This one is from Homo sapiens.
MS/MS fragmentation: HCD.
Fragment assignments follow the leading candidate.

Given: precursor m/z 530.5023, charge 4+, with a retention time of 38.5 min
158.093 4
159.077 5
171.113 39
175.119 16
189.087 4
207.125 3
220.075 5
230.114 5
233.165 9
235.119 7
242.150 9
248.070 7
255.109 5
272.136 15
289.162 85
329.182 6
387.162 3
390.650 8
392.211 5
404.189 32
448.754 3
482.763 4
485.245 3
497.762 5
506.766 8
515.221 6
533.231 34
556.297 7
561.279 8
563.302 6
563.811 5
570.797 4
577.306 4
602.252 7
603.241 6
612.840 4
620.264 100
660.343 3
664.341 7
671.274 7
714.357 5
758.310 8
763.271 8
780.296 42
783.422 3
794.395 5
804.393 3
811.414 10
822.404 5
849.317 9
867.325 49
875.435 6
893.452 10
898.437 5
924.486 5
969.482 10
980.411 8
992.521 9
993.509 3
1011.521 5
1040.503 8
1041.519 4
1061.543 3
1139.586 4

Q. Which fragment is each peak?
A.
y1 175.119
y2 289.162
y3 404.189
y4 533.231
y5 620.264
y6 780.296
y6++ 390.650
y7 867.325
y8 980.411
b2 171.113
b3 242.150
b4 329.182
b9 893.452
b10 992.521
b11 1139.586
y1-NH3 158.093
y2-NH3 272.136
y3-NH3 387.162
y4-H2O 515.221
y5-H2O 602.252
y5-NH3 603.241
y6-NH3 763.271
y7-H2O 849.317
b9-H2O 875.435
AS internal 159.077
PH-CO internal 207.125
SC(cam)-CO internal 220.075
AAS internal 230.114
PH internal 235.119
SC(cam) internal 248.070
PHKDSV internal 664.341

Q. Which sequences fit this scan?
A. VAASPHKDSVFLSC(cam)SEDNR
Assignment confidence: 99%
Alternative assignments: none close

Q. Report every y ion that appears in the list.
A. y1, y2, y3, y4, y5, y6, y7 and y8.

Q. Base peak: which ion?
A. mz=620.264; ion=y5; description=the last 5 residues (SEDNR), charge 1+

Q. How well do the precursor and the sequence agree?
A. We calculate m/z 530.5023, so the error is 0.0 ppm.